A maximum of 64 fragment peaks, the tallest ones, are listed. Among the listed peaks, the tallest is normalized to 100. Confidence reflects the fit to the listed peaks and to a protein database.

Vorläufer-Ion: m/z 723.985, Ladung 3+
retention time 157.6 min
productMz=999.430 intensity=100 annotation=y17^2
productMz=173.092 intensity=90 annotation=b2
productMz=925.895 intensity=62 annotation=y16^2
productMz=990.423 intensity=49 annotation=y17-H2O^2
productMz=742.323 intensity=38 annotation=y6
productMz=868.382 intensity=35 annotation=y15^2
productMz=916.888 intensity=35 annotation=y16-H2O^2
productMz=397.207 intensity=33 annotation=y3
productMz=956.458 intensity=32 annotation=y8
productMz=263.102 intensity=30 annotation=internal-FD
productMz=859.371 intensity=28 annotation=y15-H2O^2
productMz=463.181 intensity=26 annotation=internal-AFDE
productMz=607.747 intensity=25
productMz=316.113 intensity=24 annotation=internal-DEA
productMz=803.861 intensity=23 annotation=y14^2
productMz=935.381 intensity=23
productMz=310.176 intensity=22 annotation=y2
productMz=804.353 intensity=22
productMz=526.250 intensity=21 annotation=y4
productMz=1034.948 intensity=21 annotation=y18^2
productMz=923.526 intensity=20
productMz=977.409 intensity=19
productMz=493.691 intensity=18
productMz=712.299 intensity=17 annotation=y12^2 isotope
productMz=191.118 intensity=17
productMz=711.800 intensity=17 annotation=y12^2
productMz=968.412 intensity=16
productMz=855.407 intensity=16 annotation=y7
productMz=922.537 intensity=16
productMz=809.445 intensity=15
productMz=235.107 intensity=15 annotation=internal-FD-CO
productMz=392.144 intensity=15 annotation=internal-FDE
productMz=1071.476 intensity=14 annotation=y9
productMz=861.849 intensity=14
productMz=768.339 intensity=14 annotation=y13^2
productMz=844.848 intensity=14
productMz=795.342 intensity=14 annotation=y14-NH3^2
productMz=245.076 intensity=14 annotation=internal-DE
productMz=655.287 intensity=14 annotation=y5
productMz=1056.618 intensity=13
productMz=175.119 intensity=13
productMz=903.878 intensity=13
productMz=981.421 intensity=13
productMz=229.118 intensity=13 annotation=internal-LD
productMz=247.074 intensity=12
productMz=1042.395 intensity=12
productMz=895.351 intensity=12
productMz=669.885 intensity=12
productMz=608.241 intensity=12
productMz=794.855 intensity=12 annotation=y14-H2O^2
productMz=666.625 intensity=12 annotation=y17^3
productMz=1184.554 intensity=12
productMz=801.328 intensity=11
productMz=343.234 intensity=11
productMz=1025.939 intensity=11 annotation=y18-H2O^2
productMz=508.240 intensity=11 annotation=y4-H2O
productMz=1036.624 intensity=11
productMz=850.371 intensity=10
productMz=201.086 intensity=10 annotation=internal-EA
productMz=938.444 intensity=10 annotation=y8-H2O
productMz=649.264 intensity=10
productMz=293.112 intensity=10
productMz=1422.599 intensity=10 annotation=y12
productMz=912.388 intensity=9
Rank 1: TAFDEAIAELDTLSEESYK + a calcium ion in place of two protons (+37.947 Da) (site open), probable
Protein: 14-3-3 protein zeta/delta (Ywhaz, P63101) | Taxon: Mus musculus | Measured neutral mass: 2168.933 Da

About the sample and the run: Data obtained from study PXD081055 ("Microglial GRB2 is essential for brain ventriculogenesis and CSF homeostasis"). Origin (species): Mus musculus. Experimental condition: material: whole brain; genotype: wild type (Grb2 fl/fl control). Cleavage enzyme: trypsin. Fragmentation: HCD; instrument: Q Exactive Plus.